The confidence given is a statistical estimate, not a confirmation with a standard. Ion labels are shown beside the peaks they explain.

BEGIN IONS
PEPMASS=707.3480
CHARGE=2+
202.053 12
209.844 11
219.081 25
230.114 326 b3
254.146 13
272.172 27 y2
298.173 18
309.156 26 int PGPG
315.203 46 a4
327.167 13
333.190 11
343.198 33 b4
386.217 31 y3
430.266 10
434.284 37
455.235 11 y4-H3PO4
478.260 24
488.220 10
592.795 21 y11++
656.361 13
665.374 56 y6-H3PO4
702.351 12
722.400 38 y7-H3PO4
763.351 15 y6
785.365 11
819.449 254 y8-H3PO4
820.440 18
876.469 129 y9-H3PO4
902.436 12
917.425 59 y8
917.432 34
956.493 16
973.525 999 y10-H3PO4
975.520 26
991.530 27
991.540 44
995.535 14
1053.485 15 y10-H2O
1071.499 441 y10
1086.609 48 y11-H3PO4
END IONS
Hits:
- TGALPGPGPLS(ph)NPR, probability 99%
Modified residues: phosphorylation on S11; Formula: C58H97N18O21P; Calculated monoisotopic mass: 1412.6813 Da; Mass error: +0.1 ppm; Bond coverage: 6 of 13; Species: Homo sapiens

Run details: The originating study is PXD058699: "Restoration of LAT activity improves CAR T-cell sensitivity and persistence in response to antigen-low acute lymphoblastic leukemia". This sample is of Homo sapiens origin. The sample was digested using trypsin. Instrument of acquisition: Q Exactive HF-X. Peaks come from MaxQuant's processed lists, in which most multiply charged fragments are given as 1+.